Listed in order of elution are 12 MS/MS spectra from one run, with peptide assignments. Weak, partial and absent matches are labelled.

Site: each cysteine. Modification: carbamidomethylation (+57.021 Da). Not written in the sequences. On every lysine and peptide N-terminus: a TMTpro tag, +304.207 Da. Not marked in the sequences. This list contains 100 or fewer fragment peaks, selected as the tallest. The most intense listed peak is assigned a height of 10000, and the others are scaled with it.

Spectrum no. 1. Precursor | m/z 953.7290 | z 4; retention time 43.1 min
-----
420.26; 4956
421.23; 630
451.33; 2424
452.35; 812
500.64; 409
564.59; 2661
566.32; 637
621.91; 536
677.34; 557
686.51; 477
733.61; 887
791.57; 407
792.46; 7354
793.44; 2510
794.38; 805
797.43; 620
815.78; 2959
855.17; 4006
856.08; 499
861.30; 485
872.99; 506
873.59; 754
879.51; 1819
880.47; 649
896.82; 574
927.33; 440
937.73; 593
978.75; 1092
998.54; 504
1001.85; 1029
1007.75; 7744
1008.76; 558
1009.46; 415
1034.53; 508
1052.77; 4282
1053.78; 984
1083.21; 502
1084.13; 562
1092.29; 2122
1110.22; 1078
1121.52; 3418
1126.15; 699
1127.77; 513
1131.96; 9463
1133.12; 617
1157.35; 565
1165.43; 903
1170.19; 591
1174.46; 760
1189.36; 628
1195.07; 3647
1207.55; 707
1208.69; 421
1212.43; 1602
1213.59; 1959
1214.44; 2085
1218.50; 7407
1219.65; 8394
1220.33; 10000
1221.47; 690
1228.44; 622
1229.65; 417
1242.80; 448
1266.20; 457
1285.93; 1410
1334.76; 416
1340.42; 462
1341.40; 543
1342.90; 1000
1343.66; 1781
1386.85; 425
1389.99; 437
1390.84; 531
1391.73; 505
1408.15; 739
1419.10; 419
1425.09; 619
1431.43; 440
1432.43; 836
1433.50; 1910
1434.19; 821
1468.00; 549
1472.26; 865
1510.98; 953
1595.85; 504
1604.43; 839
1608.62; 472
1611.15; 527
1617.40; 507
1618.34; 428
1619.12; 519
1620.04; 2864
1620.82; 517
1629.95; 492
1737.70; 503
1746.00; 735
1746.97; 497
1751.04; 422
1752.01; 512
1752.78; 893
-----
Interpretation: N[Deamidated]GSLDSPGKQDTEEDEEEDEKDK (highly likely)
Explained intensity: 47% | Protein: Nuclear migration protein nudC (NUDC, Q9Y266) | Protein's organism: Homo sapiens | Order not fixed by the main ion series: G2-L4, P7-K9, T12-E14, E20-K21
Assignments: 420.26 b1, 421.23 b1 iso1, 451.33 y1, 452.35 y1 iso1, 564.59 y4++, 566.32 y2, 621.91 y5++, 677.34 b4, 686.51 y6++, 733.61 b9++, 792.46 b5, 793.44 b5 iso1, 815.78 y8++, 855.17 b11++, 872.99 y9++, 879.51 b6, 880.47 b6 iso1, 978.75 y17+++, 1007.75 y18+++, 1034.53 b14++, 1052.77 y12++, 1092.29 b15++, 1110.22 y13++, 1121.52 b22+++, 1127.77 y4, 1131.96 y22+++, 1242.80 y5, 1285.93 b18++, 1510.98 y18++, 1629.95 y8

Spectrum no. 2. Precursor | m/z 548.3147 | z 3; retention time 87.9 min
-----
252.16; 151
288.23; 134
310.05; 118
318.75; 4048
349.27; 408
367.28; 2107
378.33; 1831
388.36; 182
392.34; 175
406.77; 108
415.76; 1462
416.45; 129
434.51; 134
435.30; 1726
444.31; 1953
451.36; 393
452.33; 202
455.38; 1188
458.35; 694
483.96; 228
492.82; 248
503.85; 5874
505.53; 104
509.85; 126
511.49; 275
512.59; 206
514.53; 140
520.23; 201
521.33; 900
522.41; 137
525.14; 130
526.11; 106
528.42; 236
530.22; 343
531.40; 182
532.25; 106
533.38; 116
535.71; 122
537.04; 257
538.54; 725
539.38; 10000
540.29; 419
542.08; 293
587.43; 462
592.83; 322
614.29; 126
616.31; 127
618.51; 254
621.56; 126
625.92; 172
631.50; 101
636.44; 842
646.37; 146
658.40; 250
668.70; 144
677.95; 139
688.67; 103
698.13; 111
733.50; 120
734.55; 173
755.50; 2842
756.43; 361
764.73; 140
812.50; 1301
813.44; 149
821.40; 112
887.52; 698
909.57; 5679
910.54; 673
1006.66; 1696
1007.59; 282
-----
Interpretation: SFPPPGPAEGLLR with an M+1 precursor (almost certain)
Explained intensity: 87% | Protein: Methylosome subunit pICln (CLNS1A, P54105) | Protein's organism: Homo sapiens | Order not fixed by the main ion series: S1-F2, G10-R13
Assignments: 318.75 b3++, 367.28 b4++, 378.33 y7++, 415.76 b5++, 435.30 b6-H2O++, 444.31 b6++, 455.38 y9++, 458.35 y4, 483.96 b7-H2O++, 492.82 b7++, 503.85 y10++, 521.33 b2-H2O, 522.41 b2-H2O iso1, 528.42 b8++, 539.38 b2, 540.29 b2 iso1, 542.08 precursor-H2O+++, 587.43 y5, 592.83 b9++, 636.44 b3, 658.40 y6, 755.50 y7, 756.43 y7 iso1, 812.50 y8, 813.44 y8 iso1, 887.52 b6, 909.57 y9, 910.54 y9 iso1, 1006.66 y10, 1007.59 y10 iso1

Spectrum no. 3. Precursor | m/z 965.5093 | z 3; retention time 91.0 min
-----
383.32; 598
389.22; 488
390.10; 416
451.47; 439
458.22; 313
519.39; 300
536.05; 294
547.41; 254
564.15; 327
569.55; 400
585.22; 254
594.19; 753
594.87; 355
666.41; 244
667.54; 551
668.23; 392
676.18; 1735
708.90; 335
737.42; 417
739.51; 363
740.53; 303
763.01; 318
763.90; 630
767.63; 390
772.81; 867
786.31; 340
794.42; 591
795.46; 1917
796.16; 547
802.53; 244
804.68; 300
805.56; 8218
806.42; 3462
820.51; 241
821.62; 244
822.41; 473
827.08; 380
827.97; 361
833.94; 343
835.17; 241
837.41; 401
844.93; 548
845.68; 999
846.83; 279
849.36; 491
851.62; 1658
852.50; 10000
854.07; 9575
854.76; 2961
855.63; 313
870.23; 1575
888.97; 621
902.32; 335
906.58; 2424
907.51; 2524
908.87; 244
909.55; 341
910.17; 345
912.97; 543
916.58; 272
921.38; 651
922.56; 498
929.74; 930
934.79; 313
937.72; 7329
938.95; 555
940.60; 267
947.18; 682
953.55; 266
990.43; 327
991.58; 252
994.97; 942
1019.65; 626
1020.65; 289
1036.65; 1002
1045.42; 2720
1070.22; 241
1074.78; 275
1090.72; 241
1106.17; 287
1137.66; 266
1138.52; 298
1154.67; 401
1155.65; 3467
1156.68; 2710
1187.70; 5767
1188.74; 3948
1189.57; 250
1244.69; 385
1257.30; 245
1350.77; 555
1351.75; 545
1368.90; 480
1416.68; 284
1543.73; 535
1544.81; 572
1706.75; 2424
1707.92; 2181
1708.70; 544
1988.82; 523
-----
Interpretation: ELATTSTM[Oxidation]PYQYPALTPEQK with an M+1 precursor (almost certain)
Explained intensity: 60% | Protein: Isoform 2 of Fructose-bisphosphate aldolase A (ALDOA, P04075-2) | Protein's organism: Homo sapiens | Order not fixed by the main ion series: E1-L2, A3-T5, T7-M8, Y10-Q11, P17-Q19
Assignments: 451.47 y1, 519.39 a2, 547.41 b2, 676.18 y9++, 772.81 b11++, 802.53 b5-H2O, 805.56 y4, 806.42 y4 iso1, 820.51 b5, 821.62 y11++, 854.07 b12++, 870.23 y12++, 906.58 y5, 907.51 b6, 937.72 b14++, 994.97 b15++, 1019.65 y6, 1020.65 y6 iso1, 1045.42 b16++, 1090.72 y7, 1137.66 b8-H2O, 1155.65 b8, 1156.68 b8 iso1, 1187.70 y8, 1188.74 y8 iso1, 1350.77 y9, 1351.75 y9 iso1, 1543.73 b11, 1544.81 b11 iso1, 1706.75 b12, 1707.92 b12 iso1

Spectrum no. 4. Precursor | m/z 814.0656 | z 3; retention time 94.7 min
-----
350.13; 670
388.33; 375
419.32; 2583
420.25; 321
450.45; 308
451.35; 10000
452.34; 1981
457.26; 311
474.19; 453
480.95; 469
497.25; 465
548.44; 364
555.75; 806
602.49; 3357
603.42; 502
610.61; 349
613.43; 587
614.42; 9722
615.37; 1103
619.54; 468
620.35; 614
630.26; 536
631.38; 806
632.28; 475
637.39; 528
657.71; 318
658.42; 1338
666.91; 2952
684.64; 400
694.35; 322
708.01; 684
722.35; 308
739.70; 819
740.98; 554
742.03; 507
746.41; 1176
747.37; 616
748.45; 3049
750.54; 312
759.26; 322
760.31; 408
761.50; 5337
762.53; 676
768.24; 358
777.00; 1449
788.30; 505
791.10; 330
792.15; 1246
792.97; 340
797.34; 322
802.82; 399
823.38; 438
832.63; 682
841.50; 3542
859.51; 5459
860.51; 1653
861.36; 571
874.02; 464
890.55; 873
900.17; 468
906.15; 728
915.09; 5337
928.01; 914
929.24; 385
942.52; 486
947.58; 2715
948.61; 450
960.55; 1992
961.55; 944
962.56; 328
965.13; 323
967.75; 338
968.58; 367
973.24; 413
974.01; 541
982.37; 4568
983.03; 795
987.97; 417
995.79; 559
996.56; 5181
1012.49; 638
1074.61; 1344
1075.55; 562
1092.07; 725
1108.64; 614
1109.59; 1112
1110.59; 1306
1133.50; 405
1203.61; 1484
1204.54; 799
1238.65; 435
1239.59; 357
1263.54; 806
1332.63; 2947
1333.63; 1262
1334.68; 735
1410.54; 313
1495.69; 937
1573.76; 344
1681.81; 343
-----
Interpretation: NPDDITNEEYGEFCK with an M+1 precursor (highly likely)
Explained intensity: 56% | Protein: Heat shock protein HSP 90-alpha A2 (HSP90AA2P, Q14568) | Protein's organism: Homo sapiens | Order not fixed by the main ion series: P2-D3
Assignments: 419.32 b1, 420.25 b1 iso1, 451.35 y1, 452.34 y1 iso1, 602.49 b8++, 613.43 b3-H2O, 614.42 b3-NH3, 615.37 b3-NH3 iso1, 631.38 b3, 666.91 b9++, 746.41 b4, 747.37 b4 iso1, 748.45 b10++, 777.00 b11++, 791.10 y10++, 841.50 b12++ or b5-H2O, 859.51 b5, 860.51 b5 iso1, 915.09 b13++, 942.52 b6-H2O, 960.55 b6, 961.55 b6 iso1, 1074.61 b7, 1075.55 b7 iso1, 1203.61 b8, 1204.54 b8 iso1, 1332.63 b9, 1333.63 b9 iso1, 1495.69 b10, 1681.81 b12

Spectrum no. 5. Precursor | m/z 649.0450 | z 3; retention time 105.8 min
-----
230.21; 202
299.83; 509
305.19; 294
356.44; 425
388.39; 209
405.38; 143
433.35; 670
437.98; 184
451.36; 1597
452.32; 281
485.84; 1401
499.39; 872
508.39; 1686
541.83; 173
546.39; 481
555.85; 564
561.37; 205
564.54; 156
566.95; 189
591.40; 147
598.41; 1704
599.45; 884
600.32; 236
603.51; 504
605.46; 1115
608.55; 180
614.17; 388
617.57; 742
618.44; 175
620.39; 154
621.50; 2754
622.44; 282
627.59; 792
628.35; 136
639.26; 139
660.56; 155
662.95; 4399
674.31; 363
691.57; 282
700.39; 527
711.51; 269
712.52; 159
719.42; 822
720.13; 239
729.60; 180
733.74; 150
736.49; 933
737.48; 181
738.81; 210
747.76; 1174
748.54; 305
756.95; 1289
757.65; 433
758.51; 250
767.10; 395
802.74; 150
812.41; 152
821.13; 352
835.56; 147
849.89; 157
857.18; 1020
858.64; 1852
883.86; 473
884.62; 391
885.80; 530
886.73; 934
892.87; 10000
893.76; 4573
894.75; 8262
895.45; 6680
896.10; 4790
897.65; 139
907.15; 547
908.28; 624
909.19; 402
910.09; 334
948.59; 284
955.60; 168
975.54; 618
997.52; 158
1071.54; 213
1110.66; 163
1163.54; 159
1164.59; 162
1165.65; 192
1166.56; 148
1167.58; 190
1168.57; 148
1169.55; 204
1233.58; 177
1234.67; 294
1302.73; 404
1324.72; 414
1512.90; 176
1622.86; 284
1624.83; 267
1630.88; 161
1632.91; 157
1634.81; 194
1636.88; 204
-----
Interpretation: QLGGSVELVDIGK and a sodium ion in place of a proton (+21.982 Da), position not fixed by the fragments (highly likely)
Protein: Cytosolic non-specific dipeptidase (CNDP2, Q96KP4) | Protein's organism: Homo sapiens
Assignments: 451.36 y1, 452.32 y1 iso1, 499.39 b7++, 508.39 y2, 546.39 b2, 555.85 b8++, 605.46 b9++, 621.50 y3, 622.44 y3 iso1, 662.95 b10++, 691.57 y11-H2O++, 700.39 y11++, 719.42 b11++ or y4-NH3, 736.49 y4, 737.48 y4 iso1, 747.76 b12++ or y12-H2O++, 756.95 y12++, 948.59 y6, 1110.66 b8, 1324.72 b10, 1512.90 y12

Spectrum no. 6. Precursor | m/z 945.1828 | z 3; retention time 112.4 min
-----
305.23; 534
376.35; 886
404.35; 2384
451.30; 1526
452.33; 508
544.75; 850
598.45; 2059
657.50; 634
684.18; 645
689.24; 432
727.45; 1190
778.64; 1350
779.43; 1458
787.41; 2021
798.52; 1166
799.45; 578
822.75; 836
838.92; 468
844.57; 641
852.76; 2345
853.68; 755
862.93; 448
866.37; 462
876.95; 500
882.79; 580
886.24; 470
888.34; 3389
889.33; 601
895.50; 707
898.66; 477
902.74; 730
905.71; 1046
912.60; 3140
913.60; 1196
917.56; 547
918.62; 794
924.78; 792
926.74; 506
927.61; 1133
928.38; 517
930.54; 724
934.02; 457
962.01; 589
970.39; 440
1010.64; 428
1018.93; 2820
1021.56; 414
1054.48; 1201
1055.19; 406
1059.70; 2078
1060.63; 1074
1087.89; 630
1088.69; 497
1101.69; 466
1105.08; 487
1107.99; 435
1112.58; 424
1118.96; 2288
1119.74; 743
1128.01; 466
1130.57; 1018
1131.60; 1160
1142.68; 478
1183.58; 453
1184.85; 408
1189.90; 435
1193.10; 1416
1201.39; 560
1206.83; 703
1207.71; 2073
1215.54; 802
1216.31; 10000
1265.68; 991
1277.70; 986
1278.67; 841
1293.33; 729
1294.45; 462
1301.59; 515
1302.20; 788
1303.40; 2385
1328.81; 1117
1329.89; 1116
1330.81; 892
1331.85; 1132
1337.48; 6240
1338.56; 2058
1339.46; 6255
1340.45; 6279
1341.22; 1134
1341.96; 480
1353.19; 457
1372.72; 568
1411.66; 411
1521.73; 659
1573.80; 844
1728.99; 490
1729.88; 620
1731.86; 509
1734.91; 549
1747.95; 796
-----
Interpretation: VPD[Dehydrated]GKPENEFAFNAEFK (about even); or VPDGKPE[Dehydrated]NEFAFNAEFK (less likely); or VPDGKPENE[Dehydrated]FAFNAEFK (less likely)
Protein: Inorganic pyrophosphatase (PPA1, Q15181) | Protein's organism: Homo sapiens
Assignments for the first candidate: 376.35 a1, 404.35 b1, 451.30 y1, 452.33 y1 iso1, 598.45 y2 or b3, 657.50 b7++, 727.45 y3, 778.64 y15+++, 779.43 b9++, 798.52 y4, 799.45 y4 iso1, 852.76 b10++, 888.34 b11++, 895.50 y5-NH3, 912.60 y5, 913.60 y5 iso1, 1018.93 b13++, 1054.48 b14++, 1059.70 y6 or a5, 1112.58 y7-H2O, 1118.96 y14++ or b15++, 1130.57 y7, 1184.85 b6, 1215.54 y16++, 1277.70 y8, 1278.67 y8 iso1, 1729.88 y12-NH3

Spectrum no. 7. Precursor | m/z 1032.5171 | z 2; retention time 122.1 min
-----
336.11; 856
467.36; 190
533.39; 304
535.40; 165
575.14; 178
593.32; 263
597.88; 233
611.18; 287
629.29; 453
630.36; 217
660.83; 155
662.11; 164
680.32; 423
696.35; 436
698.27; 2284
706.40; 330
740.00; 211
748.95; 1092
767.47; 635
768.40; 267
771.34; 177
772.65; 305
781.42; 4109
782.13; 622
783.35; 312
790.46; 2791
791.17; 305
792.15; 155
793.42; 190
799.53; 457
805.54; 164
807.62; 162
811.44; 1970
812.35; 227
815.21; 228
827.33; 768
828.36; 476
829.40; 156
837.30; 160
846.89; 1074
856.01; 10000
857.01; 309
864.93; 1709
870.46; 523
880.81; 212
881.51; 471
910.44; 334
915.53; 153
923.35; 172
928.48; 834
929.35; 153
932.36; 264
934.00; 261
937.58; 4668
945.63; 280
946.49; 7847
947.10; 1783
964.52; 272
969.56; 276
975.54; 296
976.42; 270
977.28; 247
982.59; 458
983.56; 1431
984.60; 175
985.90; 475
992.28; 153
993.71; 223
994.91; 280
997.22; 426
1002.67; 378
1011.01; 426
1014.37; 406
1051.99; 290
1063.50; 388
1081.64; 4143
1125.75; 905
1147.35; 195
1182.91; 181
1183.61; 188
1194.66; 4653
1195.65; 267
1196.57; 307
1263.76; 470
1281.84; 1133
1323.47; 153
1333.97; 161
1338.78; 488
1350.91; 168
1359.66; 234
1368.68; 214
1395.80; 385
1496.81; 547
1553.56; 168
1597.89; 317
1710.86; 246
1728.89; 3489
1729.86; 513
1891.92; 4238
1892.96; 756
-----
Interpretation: DLYANTVLSGGTTMYPG (almost certain)
Explained intensity: 33% | Order not fixed by the main ion series: D1-L2, P16-G17
Assignments: 336.11 y3, 533.39 b2, 696.35 b3, 767.47 b4, 768.40 b4 iso1, 870.46 y9, 881.51 b5, 964.52 b6-H2O, 982.59 b6, 983.56 y10, 984.60 y10 iso1, 1063.50 b7-H2O, 1081.64 b7, 1194.66 b8, 1195.65 b8 iso1, 1263.76 b9-H2O, 1281.84 b9, 1338.78 b10, 1368.68 y14, 1395.80 b11, 1496.81 b12, 1597.89 b13, 1710.86 b14-H2O, 1728.89 b14, 1729.86 b14 iso1, 1891.92 b15, 1892.96 b15 iso1

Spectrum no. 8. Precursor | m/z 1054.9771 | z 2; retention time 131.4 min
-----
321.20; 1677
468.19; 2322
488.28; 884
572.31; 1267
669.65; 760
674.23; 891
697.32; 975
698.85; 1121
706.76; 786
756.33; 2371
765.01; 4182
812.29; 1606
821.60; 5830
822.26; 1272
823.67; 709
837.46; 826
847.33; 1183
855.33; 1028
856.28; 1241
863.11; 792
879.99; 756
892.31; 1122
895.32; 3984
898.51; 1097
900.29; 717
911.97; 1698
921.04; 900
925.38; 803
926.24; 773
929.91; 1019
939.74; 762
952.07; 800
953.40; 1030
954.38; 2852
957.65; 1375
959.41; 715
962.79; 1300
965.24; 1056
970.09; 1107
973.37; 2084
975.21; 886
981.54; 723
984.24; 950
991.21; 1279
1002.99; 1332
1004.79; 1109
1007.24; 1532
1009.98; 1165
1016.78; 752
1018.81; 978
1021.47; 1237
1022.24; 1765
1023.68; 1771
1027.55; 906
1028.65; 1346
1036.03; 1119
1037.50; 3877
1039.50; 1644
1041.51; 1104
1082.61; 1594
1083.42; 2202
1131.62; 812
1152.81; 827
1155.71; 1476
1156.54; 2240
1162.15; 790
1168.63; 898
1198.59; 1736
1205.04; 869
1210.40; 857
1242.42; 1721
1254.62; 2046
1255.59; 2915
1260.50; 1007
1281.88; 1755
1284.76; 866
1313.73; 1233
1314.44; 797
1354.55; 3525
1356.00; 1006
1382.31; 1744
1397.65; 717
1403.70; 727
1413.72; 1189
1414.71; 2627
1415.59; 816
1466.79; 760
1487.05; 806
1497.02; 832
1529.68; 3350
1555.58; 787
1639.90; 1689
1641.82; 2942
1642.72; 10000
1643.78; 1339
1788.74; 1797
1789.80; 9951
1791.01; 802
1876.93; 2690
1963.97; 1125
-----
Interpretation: GLFSDEEDSEDLFSSQ (more likely than not)
Assignments: 321.20 y3, 468.19 y4, 895.32 y8-NH3, 925.38 a6, 953.40 b6, 1027.55 y9, 1082.61 b7, 1156.54 y10, 1284.76 b9, 1413.72 b10, 1641.82 b12, 1788.74 b13

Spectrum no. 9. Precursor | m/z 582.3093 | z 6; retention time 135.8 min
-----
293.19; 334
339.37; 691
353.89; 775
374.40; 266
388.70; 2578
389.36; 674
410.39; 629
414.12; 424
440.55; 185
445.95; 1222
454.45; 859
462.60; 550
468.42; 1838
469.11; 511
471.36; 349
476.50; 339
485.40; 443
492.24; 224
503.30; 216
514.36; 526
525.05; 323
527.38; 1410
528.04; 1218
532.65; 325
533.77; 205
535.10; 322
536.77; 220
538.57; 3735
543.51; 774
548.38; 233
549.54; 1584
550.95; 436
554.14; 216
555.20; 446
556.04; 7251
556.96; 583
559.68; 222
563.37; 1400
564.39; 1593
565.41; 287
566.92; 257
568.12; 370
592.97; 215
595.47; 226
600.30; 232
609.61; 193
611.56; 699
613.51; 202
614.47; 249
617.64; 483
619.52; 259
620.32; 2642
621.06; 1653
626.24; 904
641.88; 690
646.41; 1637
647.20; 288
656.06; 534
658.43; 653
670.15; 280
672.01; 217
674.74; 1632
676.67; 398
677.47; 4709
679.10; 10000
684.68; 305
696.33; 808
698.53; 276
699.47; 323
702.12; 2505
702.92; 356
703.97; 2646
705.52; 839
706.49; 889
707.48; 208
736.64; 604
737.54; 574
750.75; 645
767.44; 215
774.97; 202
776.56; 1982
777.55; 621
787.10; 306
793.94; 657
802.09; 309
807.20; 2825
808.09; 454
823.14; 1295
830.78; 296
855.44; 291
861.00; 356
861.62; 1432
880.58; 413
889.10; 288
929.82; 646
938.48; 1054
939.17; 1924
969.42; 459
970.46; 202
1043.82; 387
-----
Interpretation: TTGIVMDSGDGVTHTVPIYEGYALPHAILR with an M+1 precursor (almost certain)
Explained intensity: 31% | Order not fixed by the main ion series: T1-G3, M6-D7, S8-V16, P17-I18, Y19-E20, A23-L24, H26-R30
Assignments: 445.95 y8++, 454.45 y4-H2O or b6++, 527.38 y9++, 556.04 y10++, 564.39 b3, 565.41 b3 iso1, 609.61 y5, 677.47 b4, 702.12 y12++, 706.49 y6, 707.48 y6 iso1, 776.56 b5, 777.55 b5 iso1, 807.20 y14++, 823.14 y23+++, 938.48 b16++

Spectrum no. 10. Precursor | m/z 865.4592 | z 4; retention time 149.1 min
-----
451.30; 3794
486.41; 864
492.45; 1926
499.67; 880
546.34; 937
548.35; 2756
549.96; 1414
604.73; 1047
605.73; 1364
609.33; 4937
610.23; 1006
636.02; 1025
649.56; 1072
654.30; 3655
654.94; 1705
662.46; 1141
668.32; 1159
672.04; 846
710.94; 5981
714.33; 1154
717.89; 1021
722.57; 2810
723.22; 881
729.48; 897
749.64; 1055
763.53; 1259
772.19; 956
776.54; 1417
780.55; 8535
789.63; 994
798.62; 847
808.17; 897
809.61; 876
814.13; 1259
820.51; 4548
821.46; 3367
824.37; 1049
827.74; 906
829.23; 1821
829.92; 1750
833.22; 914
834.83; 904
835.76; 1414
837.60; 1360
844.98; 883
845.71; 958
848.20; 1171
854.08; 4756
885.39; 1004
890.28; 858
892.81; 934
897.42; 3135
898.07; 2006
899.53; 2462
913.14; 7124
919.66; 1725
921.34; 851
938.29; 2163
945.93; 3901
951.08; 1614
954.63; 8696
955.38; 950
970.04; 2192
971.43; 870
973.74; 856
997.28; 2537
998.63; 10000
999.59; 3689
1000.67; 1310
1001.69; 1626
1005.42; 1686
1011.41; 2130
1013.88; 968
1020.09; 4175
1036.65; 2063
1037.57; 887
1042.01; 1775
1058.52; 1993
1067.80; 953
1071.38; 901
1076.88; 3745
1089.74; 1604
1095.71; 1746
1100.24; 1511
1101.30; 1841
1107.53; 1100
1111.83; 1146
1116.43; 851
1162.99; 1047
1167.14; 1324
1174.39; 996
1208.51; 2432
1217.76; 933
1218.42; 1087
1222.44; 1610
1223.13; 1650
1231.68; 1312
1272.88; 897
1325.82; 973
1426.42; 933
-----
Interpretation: TYNTDVPLVLMNSFN[Deamidated]TDEDTKK (highly likely)
Explained intensity: 30% | Protein: UTP--glucose-1-phosphate uridylyltransferase (UGP2, Q16851) | Protein's organism: Homo sapiens | Order not fixed by the main ion series: T1-D5, L8-V9, S13-F14, N15-T16, D17-K21
Assignments: 451.30 y1, 776.54 b11++, 780.55 y8++, 854.08 y9++ or y17+++, 897.42 y10++, 899.53 b5, 954.63 y11++, 998.63 b6, 999.59 b6 iso1, 1020.09 y12++, 1058.52 b16++, 1076.88 y13++, 1095.71 b7, 1325.82 y6-H2O

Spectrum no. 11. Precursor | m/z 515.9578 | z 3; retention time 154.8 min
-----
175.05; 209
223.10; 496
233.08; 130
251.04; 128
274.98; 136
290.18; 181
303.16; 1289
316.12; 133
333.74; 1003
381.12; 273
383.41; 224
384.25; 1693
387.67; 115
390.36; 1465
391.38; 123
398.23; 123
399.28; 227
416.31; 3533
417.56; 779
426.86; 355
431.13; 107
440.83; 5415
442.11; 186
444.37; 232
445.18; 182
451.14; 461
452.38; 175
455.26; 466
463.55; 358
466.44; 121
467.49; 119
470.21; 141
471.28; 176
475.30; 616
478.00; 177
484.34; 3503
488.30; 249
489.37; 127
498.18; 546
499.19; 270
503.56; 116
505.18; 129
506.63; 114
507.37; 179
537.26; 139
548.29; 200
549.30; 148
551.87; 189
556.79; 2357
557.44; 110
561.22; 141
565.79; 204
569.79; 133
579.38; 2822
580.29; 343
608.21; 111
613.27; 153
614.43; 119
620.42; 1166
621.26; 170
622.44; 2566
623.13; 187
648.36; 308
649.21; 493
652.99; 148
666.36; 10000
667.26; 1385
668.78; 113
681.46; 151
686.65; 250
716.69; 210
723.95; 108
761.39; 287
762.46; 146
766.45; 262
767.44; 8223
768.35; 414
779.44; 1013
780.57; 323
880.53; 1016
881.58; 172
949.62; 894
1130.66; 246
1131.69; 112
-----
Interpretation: LSDFISYLQR (almost certain)
Explained intensity: 82% | Protein: Protein disulfide-isomerase A3 (PDIA3, P30101) | Protein's organism: Homo sapiens | Order not fixed by the main ion series: L1-D3
Assignments: 175.05 y1, 303.16 y2, 333.74 y5++, 384.25 b4++, 390.36 a1 or y6++, 399.28 y3-NH3, 416.31 y3, 440.83 b5++, 475.30 b6-H2O++, 484.34 b6++, 556.79 b7-H2O++, 565.79 b7++, 579.38 y4, 580.29 y4 iso1, 620.42 b3, 621.26 b3 iso1, 622.44 b8++, 648.36 y5-H2O, 666.36 y5, 667.26 y5 iso1, 767.44 b4, 768.35 b4 iso1, 779.44 y6, 780.57 y6 iso1, 880.53 b5, 881.58 b5 iso1, 949.62 b6-H2O, 1130.66 b7, 1131.69 b7 iso1

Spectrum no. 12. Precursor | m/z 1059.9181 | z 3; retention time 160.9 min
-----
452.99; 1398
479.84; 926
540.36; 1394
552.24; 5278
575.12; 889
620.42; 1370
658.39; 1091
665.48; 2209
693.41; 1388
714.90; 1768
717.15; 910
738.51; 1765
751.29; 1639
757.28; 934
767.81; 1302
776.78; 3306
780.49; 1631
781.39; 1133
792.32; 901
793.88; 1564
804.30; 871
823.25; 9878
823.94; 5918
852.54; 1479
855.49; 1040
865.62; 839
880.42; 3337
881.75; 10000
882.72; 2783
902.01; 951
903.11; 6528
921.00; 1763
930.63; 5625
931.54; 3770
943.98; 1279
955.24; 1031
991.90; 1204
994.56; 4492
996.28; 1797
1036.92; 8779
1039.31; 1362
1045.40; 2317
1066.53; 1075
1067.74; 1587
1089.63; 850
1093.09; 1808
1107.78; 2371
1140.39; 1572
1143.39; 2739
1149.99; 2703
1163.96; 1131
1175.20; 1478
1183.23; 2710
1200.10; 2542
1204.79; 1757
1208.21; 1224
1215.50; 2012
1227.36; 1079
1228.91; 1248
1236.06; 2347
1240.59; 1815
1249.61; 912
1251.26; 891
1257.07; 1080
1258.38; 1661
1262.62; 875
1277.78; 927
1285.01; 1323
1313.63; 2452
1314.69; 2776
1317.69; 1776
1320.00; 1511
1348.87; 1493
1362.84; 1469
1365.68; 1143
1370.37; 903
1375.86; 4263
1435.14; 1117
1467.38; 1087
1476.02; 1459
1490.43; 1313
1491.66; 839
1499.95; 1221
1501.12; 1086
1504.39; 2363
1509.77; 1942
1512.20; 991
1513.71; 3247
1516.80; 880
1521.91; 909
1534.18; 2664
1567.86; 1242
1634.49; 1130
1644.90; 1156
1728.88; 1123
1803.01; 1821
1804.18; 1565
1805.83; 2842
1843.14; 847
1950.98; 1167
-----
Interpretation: KIW[Dioxidation]CFGPDGTGPNILTDITK (more likely than not)
Assignments: 552.24 y2, 665.48 y3, 717.15 b6++, 767.81 y12++, 780.49 y4, 823.25 b8++, 881.75 y5, 882.72 y5 iso1, 902.01 b10++ or y15++, 930.63 b11++, 994.56 y6, 1107.78 y7, 1140.39 b15-H2O++, 1200.10 b16++, 1204.79 y8-NH3, 1228.91 b4, 1313.63 b18++, 1375.86 y10 or b5, 1644.90 b8, 1803.01 y15 or b10

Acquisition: The sample was taken from Homo sapiens. Sample details: strain: HEK293T; material: cell lysate, soluble fraction after heating; treatment: thermal gradient 42-62 °C (PISA); fraction: 3. For digestion, trypsin was used. Tandem mass spectra were obtained on Orbitrap Eclipse by means of CID fragmentation. Fragment tolerance: 0.5 m/z.